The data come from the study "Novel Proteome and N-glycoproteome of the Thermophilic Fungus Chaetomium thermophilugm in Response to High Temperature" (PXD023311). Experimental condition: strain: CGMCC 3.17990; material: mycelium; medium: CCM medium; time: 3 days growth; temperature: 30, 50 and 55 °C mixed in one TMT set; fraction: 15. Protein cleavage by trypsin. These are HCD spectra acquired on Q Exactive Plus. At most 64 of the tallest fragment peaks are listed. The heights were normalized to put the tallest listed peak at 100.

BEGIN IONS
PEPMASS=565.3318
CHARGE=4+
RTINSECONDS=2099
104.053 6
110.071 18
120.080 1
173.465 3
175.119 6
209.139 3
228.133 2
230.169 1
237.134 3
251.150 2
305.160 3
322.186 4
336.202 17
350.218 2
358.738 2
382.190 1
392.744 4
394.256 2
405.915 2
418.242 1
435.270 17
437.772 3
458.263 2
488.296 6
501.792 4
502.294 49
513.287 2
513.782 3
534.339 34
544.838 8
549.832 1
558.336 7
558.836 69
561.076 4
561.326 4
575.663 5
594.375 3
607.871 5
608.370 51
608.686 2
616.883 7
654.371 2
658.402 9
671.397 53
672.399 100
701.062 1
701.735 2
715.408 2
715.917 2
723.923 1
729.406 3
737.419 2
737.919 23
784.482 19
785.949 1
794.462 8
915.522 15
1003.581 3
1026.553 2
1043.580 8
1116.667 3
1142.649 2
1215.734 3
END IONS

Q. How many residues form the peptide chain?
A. 15 residues.

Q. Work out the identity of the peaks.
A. y1 +R 175.12; y2 +F 322.19; y3 +L 435.27; y4 +V 534.34; y5 +H 671.40; y5++ 336.20; y6 +L 784.48; y6++ 392.74; y7 +M 915.52; y7++ 458.26; y8 +Q 1043.58; y9 +V 1142.65; b2++ +(+229.16)-K(+229.16)E 358.74; b3++ +A 394.26; b4++ +S 437.77; b5 +E 1003.58; b5++ 502.29; b6 +I 1116.67; b6++ 558.84; b7 +V 1215.73; b7++ 608.37; b8++ +Q 672.40; b9++ +M 737.92; b10++ +L 794.46; b11+++ +H 575.66; b12+++ +V 608.69; y2-NH3 305.16; y3-NH3 418.24; y5-NH3 654.37; y8-NH3 1026.55; y8-NH3++ 513.78; b6-H2O++ 549.83; b9-NH3++ 729.41; b10-NH3++ 785.95; parent-NH3++++ 561.08; int(HV-CO) 209.14; int(VQ) 228.13; int(HV) 237.13; int(LH) 251.15; int(LHV) 350.22; int(MLH) 382.19; immonium M 104.05; immonium H 110.07; immonium F 120.08; intact tag 230.17; parent-NH3++++ isotope 561.33

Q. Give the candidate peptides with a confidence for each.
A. (+229.16)-K(+229.16)EASEIVQMLHVLFR (0.99)

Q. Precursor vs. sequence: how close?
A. Calc. m/z 565.3328, error -1.8 ppm.